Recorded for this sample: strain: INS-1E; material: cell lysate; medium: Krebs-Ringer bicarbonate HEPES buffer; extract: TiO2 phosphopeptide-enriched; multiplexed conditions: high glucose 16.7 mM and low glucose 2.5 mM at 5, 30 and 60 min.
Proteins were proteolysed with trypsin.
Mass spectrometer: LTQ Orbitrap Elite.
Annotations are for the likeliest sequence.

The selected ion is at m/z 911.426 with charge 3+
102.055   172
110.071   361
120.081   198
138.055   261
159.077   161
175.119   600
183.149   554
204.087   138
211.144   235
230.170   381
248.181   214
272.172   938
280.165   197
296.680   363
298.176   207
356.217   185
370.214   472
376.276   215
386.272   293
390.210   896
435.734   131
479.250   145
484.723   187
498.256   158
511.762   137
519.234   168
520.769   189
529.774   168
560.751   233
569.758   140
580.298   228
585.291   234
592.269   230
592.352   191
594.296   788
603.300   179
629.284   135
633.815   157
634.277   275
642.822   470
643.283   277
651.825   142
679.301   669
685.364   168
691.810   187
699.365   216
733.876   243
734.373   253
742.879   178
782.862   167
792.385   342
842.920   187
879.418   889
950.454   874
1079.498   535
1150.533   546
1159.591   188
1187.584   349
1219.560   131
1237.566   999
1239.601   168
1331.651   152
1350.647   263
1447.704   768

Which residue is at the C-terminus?
R (arginine).

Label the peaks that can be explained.
  175.12 y1
  390.21 y3
  592.27 y5
  679.30 y6
  792.39 y7
  879.42 y8
  950.45 y9
  1079.50 y10
  1150.53 y11
  1237.57 y12
  1350.65 y13
  1447.70 y14
  386.27 b1
  484.72 b5 2+
  643.28 b8 2+
  691.81 b9 2+
  1219.56 y12-H2O
  592.35 b3-H3PO4
  296.68 b3-H3PO4 2+
  370.21 b4-H3PO4 2+
  435.73 b5-H3PO4 2+
  479.25 b6-H3PO4 2+
  519.23 b6-H2O 2+
  529.77 b7-H3PO4 2+
  569.76 b7-H2O 2+
  1187.58 b8-H3PO4
  594.30 b8-H3PO4 2+
  634.28 b8-H2O 2+
  642.82 b9-H3PO4 2+
  699.37 b10-H3PO4 2+
  742.88 b11-H3PO4 2+
  782.86 b11-H2O 2+
  842.92 b13-H3PO4 2+
  159.08 SA internal
  183.15 PL-CO internal
  211.14 PL internal
  280.17 PLS-H2O internal
  298.18 PLS internal
  498.26 PLSAE internal
  102.06 E immonium
  110.07 H immonium
  120.08 F immonium
  230.17 tag ion

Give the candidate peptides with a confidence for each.
(tmt)-RHS(ph)FMSTEPLSAEASLSSDSQR
Reliability: confident

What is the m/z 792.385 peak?
Ion: y7. m/z: 792.385. Corresponds to the last 7 residues (LSSDSQR), charge 1+.

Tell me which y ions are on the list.
y1, y3, y5, y6, y7, y8, y9, y10, y11, y12, y13 and y14.

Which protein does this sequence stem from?
RUN domain-containing protein 3A (Rundc3a, A6HJI8), residues 364 to 385; the same sequence is also encoded elsewhere (other genes: 1).

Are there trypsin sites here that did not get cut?
1 altogether: after R1.